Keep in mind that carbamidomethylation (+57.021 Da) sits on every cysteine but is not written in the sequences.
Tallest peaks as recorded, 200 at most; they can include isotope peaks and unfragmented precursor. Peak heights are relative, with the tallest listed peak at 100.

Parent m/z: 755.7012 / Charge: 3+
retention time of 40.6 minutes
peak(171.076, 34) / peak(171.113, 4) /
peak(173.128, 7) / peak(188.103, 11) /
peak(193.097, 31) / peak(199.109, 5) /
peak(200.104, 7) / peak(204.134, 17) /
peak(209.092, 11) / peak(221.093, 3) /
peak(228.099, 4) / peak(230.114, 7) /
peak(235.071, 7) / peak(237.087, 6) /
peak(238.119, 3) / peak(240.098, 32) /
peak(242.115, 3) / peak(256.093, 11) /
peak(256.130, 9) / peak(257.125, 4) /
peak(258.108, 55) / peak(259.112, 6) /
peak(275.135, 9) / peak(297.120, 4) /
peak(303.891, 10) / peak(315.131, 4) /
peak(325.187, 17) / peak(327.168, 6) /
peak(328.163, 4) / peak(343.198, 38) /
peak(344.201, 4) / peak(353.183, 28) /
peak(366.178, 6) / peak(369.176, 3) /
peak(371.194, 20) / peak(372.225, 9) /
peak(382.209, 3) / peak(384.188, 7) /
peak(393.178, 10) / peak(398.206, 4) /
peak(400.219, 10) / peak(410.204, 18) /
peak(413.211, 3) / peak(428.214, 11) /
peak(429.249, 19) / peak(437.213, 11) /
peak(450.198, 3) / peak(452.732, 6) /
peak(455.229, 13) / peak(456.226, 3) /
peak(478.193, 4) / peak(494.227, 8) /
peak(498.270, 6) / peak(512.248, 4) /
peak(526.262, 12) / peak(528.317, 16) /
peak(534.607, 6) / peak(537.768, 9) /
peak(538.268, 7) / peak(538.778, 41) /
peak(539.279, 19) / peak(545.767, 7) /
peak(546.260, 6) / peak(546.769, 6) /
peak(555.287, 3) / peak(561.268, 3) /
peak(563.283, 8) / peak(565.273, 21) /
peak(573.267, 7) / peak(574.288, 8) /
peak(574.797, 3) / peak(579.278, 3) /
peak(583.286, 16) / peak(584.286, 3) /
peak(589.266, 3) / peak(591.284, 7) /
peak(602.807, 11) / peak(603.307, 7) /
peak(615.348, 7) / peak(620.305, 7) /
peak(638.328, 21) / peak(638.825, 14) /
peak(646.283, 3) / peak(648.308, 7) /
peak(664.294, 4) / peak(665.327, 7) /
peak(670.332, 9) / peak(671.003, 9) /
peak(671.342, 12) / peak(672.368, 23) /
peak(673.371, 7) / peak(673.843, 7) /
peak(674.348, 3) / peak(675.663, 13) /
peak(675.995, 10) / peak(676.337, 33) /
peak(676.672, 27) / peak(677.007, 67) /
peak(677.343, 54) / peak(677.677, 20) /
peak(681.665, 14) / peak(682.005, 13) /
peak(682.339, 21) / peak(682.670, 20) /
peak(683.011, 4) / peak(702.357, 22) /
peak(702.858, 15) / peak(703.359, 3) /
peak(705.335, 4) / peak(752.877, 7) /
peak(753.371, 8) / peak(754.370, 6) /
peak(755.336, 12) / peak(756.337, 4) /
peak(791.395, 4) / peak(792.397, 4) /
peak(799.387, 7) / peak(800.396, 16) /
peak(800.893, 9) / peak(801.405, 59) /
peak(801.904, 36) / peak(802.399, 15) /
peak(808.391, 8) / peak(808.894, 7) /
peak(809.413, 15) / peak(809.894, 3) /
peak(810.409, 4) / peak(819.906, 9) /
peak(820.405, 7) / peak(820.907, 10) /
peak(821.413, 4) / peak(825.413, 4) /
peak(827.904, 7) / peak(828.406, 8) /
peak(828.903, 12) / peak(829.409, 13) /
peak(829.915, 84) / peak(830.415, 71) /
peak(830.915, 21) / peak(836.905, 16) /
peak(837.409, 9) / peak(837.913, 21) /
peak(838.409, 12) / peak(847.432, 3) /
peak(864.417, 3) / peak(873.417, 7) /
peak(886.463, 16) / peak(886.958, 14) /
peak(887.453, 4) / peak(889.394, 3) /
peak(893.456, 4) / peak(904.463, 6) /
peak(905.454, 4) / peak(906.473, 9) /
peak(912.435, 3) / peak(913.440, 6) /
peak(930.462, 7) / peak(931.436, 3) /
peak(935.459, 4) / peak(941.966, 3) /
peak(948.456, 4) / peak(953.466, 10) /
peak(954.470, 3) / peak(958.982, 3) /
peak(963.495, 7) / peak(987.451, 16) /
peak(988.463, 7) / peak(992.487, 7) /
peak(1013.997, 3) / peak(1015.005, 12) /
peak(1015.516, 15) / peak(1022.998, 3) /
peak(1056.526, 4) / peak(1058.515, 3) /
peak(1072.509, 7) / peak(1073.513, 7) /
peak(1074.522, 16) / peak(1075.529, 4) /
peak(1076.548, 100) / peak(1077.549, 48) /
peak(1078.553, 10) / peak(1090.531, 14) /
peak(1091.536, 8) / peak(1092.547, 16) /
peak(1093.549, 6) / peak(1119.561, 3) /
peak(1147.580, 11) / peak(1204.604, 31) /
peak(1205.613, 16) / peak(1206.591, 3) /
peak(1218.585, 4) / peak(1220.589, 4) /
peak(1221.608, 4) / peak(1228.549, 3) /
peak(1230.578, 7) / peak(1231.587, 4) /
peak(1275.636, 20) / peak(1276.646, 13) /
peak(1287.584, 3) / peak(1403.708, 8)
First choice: GYP[Oxidation]GSIGP[Oxidation]TGAAGAP[Oxidation]GPHGSVGPAGK - 30%
Fragment assignments: 193.097 a2, 200.104 internal-GAA, 204.134 y2, 221.093 b2, 230.114 internal-TGA, 240.098 internal-P[Oxidation]GS-H2O, 242.115 internal-GAP[Oxidation], 257.125 internal-GAAG, 258.108 internal-P[Oxidation]GS, 259.112 internal-P[Oxidation]GS iso1, 325.187 internal-VGPA, 371.194 internal-P[Oxidation]GSI, 372.225 y4, 428.214 internal-P[Oxidation]GSIG, 429.249 y5, 450.198 a5, 478.193 b5, 528.317 y6, 538.778 y12++, 539.279 y12++ iso1, 563.283 a6, 573.267 b6-H2O, 574.288 y13++, 591.284 b6, 602.807 y14++, 603.307 y14++ iso1, 615.348 y7, 620.305 a7, 638.328 y15++, 638.825 y15++ iso1, 648.308 b7, 665.327 y16-NH3++, 672.368 y8, 673.371 y8 iso1, 673.843 y16++, 674.348 y16++ iso1, 682.339 y24+++, 682.670 y24+++ iso1, 702.357 y17++, 702.858 y17++ iso1, 703.359 y17++ iso2, 752.877 y18++, 792.397 y9-NH3, 800.396 y19-H2O++, 800.893 y19-H2O++ iso1, 809.413 y9, 828.903 y20-H2O++, 829.409 y20-H2O++ iso1, 837.913 y20++, 838.409 y20++ iso1, 906.473 y10, 963.495 y11, 1013.997 y24-H2O++, 1022.998 y24++, 1076.548 y12, 1077.549 y12 iso1, 1078.553 y12 iso2, 1147.580 y13, 1204.604 y14, 1205.613 y14 iso1, 1275.636 y15, 1276.646 y15 iso1, 1403.708 y17

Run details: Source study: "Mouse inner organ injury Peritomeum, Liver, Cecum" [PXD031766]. Biological source: Mus musculus. The sample: strain: C57BL/6J; genotype: wild type; material: peritoneum; site: distant wound; treatment: surface matrix labeling with NHS-biotin and distant injury; time: 24 hours post injury; extract: streptavidin pulldown of biotin-labeled matrix. The digest was prepared with trypsin. Fragment spectra were generated by HCD and measured on Q Exactive HF.